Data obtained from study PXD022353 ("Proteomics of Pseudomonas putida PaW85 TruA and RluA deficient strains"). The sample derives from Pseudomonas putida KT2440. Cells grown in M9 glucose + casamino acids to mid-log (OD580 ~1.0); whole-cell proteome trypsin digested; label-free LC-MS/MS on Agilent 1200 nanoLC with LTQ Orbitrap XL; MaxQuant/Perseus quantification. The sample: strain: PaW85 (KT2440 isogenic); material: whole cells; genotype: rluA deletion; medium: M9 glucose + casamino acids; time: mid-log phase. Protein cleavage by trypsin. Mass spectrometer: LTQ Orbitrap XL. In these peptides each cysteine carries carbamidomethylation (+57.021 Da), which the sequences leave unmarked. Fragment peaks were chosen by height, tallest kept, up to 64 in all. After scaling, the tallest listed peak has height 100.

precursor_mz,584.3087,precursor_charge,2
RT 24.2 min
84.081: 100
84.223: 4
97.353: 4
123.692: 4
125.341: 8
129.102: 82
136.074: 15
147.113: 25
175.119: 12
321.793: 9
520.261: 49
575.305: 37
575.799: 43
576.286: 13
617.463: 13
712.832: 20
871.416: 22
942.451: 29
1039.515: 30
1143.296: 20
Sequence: KPAGPDQANAAK (0.90)
Mods: none; Intensity explained: 77%; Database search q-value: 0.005; From protein: Probable efflux pump periplasmic linker TtgA (ttgA, Q88N30); Residues: 367-378; Neutral mass: 1166.603 Da; Order not fixed by the main ion series: G4-A11
Peak annotations:
84.081: 100 (K-NH3 immonium)
84.223: 4 (n/a)
97.353: 4 (n/a)
123.692: 4 (n/a)
125.341: 8 (n/a)
129.102: 82 (y1-H2O)
136.074: 15 (n/a)
147.113: 25 (y1)
175.119: 12 (n/a)
321.793: 9 (n/a)
520.261: 49 (y11++)
575.305: 37 (precursor-H2O++)
575.799: 43 (precursor-NH3++)
576.286: 13 (n/a)
617.463: 13 (n/a)
712.832: 20 (n/a)
871.416: 22 (y9)
942.451: 29 (y10)
1039.515: 30 (y11)
1143.296: 20 (n/a)